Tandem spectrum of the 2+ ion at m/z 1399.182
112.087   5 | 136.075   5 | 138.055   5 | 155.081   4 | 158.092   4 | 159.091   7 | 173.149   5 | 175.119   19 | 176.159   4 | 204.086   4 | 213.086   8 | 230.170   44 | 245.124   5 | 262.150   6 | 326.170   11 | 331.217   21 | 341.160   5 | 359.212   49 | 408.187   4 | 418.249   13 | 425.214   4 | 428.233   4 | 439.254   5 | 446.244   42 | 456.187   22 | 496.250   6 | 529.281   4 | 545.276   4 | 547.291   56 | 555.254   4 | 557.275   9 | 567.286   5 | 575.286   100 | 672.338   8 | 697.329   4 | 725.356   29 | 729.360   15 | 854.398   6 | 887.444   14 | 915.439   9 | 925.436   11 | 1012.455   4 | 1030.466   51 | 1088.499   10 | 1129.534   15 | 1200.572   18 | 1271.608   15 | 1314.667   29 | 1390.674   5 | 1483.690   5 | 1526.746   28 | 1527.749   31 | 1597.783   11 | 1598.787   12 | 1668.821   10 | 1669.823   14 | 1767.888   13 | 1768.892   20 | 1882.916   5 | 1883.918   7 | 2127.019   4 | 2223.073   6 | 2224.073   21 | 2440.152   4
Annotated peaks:
175.119  y_1
262.150  y_2
425.214  y_3
496.250  y_4
567.286  y_5
725.356  y_7
854.398  y_8
925.436  y_9
1088.499  y_10
1314.667  y_12
1526.746  y_14
1597.783  y_15
1668.821  y_16
1767.888  y_17
1882.916  y_18
2223.073  y_21
359.212  b_1
446.244  b_2
575.286  b_3
672.338  b_4
729.360  b_5
915.439  b_6
1030.466  b_7
1129.534  b_8
1200.572  b_9
1271.608  b_10
1483.690  b_12
158.092  y_1-NH3
245.124  y_2-NH3
408.187  y_3-NH3
428.233  b_2-H2O
557.275  b_3-H2O
1012.455  b_7-H2O
331.217  a_1
418.249  a_2
547.291  a_3
887.444  a_6
1390.674  precursor-NH3^2
155.081  internal PG
213.086  internal PD
326.170  internal PDL
341.160  internal PGW
439.254  internal PDLL
456.187  internal PGWD
555.254  internal PGWDV
112.087  immonium R-NH3
136.075  immonium Y
159.091  immonium W
230.170  tag ion
1527.749  y_14 iso1
1598.787  y_15 iso1
1669.823  y_16 iso1
1768.892  y_17 iso1
1883.918  y_18 iso1
Top hit: (+229.16)-ESEPGWDVAAPDLLYAEGTAAYSR (confidence 0.99)
Calculated monoisotopic mass: 2796.3445 Da; Explained intensity: 94%; Bonds covered: 20 of 23; Protein match: Prolyl 3-hydroxylase 1 (P3h1, Q3V1T4); Residues: 26-49; Protein's organism: Mus musculus; Residues the ladder does not order: P11-D12, G18-T19

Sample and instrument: The analysed material came from Mus musculus. Lysis in urea, Lys-C/trypsin digestion, TMT10plex labelling, pooled, basic pH reverse-phase fractionation into 18 fractions, nanoLC-MS/MS on Q Exactive Plus, data-dependent acquisition. Recorded for this sample: material: primary lung fibroblasts; tmt channels: control, hypoosmotic, hyperosmotic, low temperature, high temperature (duplicates) mixed in one run. Protease: trypsin. The experiment used HCD for fragmentation.